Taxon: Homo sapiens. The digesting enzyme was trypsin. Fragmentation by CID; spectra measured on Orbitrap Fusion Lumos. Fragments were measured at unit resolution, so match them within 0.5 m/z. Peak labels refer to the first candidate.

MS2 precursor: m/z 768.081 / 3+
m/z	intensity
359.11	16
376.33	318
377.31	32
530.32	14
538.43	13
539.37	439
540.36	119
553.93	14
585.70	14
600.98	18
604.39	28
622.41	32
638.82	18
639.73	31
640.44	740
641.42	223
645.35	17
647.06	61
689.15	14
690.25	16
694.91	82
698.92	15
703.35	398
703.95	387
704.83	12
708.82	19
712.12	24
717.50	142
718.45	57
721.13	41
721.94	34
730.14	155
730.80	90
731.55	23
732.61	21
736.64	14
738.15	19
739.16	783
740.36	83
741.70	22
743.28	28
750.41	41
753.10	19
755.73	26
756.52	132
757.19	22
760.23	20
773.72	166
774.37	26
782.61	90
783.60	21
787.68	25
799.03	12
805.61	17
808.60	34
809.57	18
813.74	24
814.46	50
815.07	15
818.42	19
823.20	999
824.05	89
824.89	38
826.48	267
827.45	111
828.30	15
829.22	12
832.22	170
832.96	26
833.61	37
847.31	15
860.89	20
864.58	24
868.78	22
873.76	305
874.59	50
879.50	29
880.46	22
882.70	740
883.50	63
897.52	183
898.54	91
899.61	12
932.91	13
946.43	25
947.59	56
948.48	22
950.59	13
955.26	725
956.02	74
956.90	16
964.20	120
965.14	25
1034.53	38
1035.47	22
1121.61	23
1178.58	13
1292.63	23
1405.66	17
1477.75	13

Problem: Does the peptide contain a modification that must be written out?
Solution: Yes. The peptide carries the following: a TMT 6/10/11-plex tag on the N-terminus and a TMT 6/10/11-plex tag on K17.

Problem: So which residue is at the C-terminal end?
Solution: That is lysine (K).

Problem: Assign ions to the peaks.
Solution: 376.33 -> y(1); 539.37 -> y(2); 540.36 -> y(2) 13C; 604.39 -> b(3); 622.41 -> y(3)-H2O; 640.44 -> y(3); 641.42 -> y(3) 13C; 647.06 -> b(10)²⁺; 703.35 -> b(11)²⁺; 717.50 -> b(4); 718.45 -> b(4) 13C; 730.14 -> b(12)-H2O²⁺; 739.16 -> b(12)²⁺; 782.61 -> b(13)²⁺; 814.46 -> b(5)-H2O; 823.20 -> b(14)-H2O²⁺; 826.48 -> y(5); 827.45 -> y(5) 13C; 832.22 -> b(14)²⁺; 873.76 -> b(15)-H2O²⁺; 879.50 -> y(6)-H2O; 882.70 -> b(15)²⁺; 897.52 -> y(6); 898.54 -> y(6) 13C; 947.59 -> b(6); 948.48 -> b(6) 13C; 955.26 -> b(16)-H2O²⁺; 964.20 -> b(16)²⁺; 1034.53 -> b(7); 1035.47 -> b(7) 13C; 1121.61 -> b(8); 1178.58 -> b(9); 1292.63 -> b(10)

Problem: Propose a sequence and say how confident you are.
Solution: [TMT6plex]-FNLIDDSSGNLASVTYK[TMT6plex] (confidence 99%)

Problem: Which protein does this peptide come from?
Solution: Sodium-dependent neutral amino acid transporter B(0)AT2 (SLC6A15, Q9H2J7), residues 642 to 658.

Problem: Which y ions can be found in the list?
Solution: y1, y2, y3, y5 and y6.

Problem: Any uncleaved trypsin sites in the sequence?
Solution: Zero.